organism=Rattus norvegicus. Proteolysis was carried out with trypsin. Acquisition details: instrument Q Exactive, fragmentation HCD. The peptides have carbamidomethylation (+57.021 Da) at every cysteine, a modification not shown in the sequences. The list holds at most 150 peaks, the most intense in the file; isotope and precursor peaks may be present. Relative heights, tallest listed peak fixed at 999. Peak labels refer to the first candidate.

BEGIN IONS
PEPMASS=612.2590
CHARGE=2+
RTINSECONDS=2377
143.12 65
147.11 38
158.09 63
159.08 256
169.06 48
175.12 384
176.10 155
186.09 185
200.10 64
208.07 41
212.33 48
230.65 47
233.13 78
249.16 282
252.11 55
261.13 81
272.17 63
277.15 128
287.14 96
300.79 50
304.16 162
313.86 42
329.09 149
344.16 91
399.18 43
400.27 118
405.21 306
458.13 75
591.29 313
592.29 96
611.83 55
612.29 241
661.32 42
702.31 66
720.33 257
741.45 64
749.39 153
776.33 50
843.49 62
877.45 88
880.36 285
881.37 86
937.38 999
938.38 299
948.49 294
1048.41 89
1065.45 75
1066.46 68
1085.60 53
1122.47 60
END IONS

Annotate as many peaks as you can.
* 175.12 = y1
* 304.16 = y2
* 405.21 = y3
* 591.29 = y4
* 720.33 = y5
* 880.36 = y6
* 937.38 = y7
* 1065.45 = y8
* 1122.47 = y9
* 159.08 = b2
* 287.14 = b3
* 344.16 = b4
* 158.09 = y1-NH3
* 702.31 = y5-H2O
* 1048.41 = y8-NH3
* 186.09 = internal-GQ
* 592.29 = y4 13C
* 881.37 = y6 13C
* 1066.46 = y8 13C

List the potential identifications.
TGQGCEWTER [firm]
Probably mixed in: YIAQAYDKPR (2+, m/z 612.82): y2 272.17, b2 277.15, y3 400.27, y6 749.39, y7 877.45, y8 948.49